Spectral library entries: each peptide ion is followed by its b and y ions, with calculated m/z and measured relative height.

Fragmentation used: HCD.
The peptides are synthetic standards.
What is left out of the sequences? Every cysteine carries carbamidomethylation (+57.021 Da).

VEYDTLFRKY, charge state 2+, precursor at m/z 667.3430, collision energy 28
moz 1234.610, rel 17, label y9
moz 1152.605, rel 2, label b9
moz 1105.568, rel 100, label y8
moz 1024.510, rel 6, label b8
moz 942.504, rel 57, label y7
moz 827.477, rel 54, label y6
moz 726.430, rel 27, label y5
moz 721.340, rel 2, label b6
moz 617.809, rel 41, label y9²⁺
moz 613.346, rel 38, label y4
moz 608.256, rel 4, label b5
moz 576.806, rel 4, label b9²⁺
moz 553.287, rel 88, label y8²⁺
moz 507.209, rel 8, label b4
moz 471.756, rel 10, label y7²⁺
moz 466.277, rel 15, label y3
moz 414.242, rel 11, label y6²⁺
moz 392.182, rel 5, label b3
moz 310.176, rel 7, label y2
moz 229.118, rel 87, label b2
moz 182.081, rel 3, label y1

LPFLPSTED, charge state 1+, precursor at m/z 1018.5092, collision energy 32
moz 905.425, rel 7, label y8
moz 661.304, rel 20, label y6
moz 568.349, rel 3, label b5
moz 548.220, rel 100, label y5
moz 471.297, rel 25, label b4
moz 451.167, rel 6, label y4
moz 364.135, rel 11, label y3
moz 358.213, rel 90, label b3
moz 263.087, rel 4, label y2
moz 211.144, rel 21, label b2

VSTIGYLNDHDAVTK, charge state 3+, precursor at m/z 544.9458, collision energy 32
moz 1345.675, rel 2, label y12
moz 1286.601, rel 2, label b12
moz 1232.591, rel 21, label y11
moz 1175.569, rel 5, label y10
moz 1012.506, rel 20, label y9
moz 899.422, rel 28, label y8
moz 785.379, rel 10, label y7
moz 767.381, rel 16, label y14²⁺
moz 723.865, rel 17, label y13²⁺
moz 673.341, rel 30, label y12²⁺
moz 670.352, rel 11, label y6
moz 616.799, rel 100, label y11²⁺
moz 608.286, rel 8, label b11²⁺
moz 588.288, rel 18, label y10²⁺
moz 533.293, rel 6, label y5
moz 506.757, rel 21, label y9²⁺
moz 450.215, rel 7, label y8²⁺
moz 418.266, rel 8, label y4
moz 347.229, rel 4, label y3
moz 335.680, rel 2, label y6²⁺
moz 288.155, rel 3, label b3
moz 248.160, rel 22, label y2
moz 187.108, rel 17, label b2
moz 147.113, rel 13, label y1